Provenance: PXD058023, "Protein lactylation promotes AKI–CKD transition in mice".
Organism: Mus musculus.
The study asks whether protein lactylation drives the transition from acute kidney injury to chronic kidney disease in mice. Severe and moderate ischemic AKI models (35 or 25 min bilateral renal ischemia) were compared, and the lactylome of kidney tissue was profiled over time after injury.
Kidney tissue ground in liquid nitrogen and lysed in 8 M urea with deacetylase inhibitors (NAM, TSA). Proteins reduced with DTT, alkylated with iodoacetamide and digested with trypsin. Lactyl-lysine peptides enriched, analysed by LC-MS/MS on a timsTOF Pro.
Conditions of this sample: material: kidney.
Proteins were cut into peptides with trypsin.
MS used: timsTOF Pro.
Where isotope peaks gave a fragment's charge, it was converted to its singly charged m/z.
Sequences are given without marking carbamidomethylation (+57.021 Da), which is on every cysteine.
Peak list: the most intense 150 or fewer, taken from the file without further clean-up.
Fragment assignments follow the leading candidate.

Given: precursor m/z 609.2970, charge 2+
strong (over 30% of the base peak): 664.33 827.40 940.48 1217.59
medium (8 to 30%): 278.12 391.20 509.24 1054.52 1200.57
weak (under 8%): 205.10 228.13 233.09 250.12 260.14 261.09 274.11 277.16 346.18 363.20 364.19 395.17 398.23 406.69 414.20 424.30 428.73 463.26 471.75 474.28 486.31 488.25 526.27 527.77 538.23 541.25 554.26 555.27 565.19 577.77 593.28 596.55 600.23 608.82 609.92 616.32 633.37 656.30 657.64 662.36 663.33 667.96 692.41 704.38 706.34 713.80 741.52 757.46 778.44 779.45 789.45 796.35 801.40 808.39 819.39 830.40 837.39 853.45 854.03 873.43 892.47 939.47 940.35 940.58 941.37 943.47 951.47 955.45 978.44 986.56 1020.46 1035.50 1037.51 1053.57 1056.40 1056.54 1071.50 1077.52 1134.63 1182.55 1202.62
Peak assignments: 364.19 = y2 +MK(+86.04) | 664.33 = y5 +GKD | 827.40 = y6 +Y | 414.20 = y6++ | 940.48 = y7 +L | 1054.52 = y8 +N | 527.77 = y8++ | 278.12 = b2 +YN | 391.20 = b3 +L | 554.26 = b4 +Y | 346.18 = y2-H2O | 1037.51 = y8-NH3 | 261.09 = b2-NH3 | 837.39 = b7-NH3 | 250.12 = a2 | 363.20 = a3 | 526.27 = a4 | 1217.59 = prec | 228.13 = internal NL
Sequence: YNLYGKDMK(+86.04) 60%; YNLYGK(+86.04)DMK 20%
Too few site-determining ions to place the modification firmly.
Protein's organism: Mus musculus; Neutral mass: 1216.579 Da